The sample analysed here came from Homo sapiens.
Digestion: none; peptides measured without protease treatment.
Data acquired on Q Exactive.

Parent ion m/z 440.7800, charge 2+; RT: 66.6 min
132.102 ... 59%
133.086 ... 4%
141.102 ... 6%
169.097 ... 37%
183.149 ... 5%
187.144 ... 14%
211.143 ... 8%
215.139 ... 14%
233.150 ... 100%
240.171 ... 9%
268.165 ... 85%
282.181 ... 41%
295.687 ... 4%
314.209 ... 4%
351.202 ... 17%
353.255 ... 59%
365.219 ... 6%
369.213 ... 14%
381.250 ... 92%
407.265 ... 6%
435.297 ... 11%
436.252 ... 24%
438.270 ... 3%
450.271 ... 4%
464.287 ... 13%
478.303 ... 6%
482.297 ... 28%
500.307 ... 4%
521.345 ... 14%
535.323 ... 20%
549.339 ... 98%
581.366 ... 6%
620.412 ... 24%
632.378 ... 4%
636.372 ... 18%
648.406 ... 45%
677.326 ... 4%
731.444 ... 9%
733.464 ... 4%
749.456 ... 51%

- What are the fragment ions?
  132.102 (y1); 233.150 (y2); 500.307 (y5); 211.143 (b2); 282.181 (b3); 381.250 (b4); 478.303 (b5); 549.339 (b6); 648.406 (b7); 749.456 (b8); 215.139 (y2-H2O); 314.209 (y3-H2O); 482.297 (y5-H2O); 581.366 (y6-H2O); 731.444 (b8-H2O); 183.149 (a2); 353.255 (a4); 521.345 (a6); 620.412 (a7); 141.102 (internal PA-CO); 169.097 (internal PA); 268.165 (internal PAV); 365.219 (internal PAVP); 369.213 (internal PAVT); 436.252 (internal PAVPA); 535.323 (internal PAVPAV)

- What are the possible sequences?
  LPAVPAVTL
Probability correct: 98%
Lower-ranked matches: none close

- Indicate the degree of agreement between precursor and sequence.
  Using the theoretical m/z of 440.7788, one obtains an error of +2.8 ppm.